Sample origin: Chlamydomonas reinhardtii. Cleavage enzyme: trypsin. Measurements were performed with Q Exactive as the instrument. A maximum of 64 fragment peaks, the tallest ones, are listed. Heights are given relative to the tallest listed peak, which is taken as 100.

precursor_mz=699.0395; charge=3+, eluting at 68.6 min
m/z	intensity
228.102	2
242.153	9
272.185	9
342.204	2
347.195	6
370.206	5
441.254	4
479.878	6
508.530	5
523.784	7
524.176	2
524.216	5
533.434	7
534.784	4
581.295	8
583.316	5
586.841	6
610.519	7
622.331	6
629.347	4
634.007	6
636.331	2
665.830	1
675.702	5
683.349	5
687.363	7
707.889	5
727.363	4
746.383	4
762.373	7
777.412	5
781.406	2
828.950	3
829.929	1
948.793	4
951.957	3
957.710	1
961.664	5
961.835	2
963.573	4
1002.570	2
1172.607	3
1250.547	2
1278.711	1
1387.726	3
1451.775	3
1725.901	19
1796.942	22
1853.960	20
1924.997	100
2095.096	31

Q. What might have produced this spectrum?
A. AVAGAATSSTIRDLVTSFAEK
Confidence in the match: 99%

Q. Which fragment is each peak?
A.
242.15 → b(3)
347.20 → y(3)
370.21 → b(5)
581.30 → y(5)
583.32 → y(10)^2+
777.41 → y(14)^2+
781.41 → y(7)
1278.71 → y(11)
1725.90 → y(16)
1796.94 → y(17)
1853.96 → y(18)
1925.00 → y(19)
2095.10 → prec

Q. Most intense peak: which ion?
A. Peak at m/z 1924.997, assigned y(19): the last 19 residues (AGAATSSTIRDLVTSFAEK), charge 1+.